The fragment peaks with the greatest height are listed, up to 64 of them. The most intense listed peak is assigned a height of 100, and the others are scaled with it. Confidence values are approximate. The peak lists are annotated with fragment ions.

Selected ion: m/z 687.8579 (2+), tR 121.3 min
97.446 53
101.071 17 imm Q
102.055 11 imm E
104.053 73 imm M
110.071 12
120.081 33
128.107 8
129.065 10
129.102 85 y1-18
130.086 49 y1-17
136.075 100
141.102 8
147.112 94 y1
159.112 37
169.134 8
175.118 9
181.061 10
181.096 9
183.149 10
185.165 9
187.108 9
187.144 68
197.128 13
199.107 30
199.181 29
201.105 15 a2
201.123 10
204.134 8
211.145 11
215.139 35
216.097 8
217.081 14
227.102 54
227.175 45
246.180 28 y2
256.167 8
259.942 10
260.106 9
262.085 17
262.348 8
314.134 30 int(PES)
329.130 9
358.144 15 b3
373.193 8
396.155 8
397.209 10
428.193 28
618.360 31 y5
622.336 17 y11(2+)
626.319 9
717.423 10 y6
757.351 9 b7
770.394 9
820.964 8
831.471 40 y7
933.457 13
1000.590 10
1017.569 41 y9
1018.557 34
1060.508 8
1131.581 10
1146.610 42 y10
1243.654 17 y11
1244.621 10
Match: MPESVNVMQIVK
Match confidence: 0.99
Competing matches: none
Elemental formula: C59H103N15O18S2; Precursor mass error: -2.5 ppm; Explained intensity: 42%; Bonds covered: 8 of 11; Protein: Regulatory-associated protein of mTOR (Rptor, Q8K4Q0); Species: Mus musculus; Neutral mass: 1373.701 Da

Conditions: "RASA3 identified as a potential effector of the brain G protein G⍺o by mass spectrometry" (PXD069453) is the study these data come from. The sample analysed here came from Mus musculus. Protease used: trypsin. Setup: Q Exactive Plus, HCD.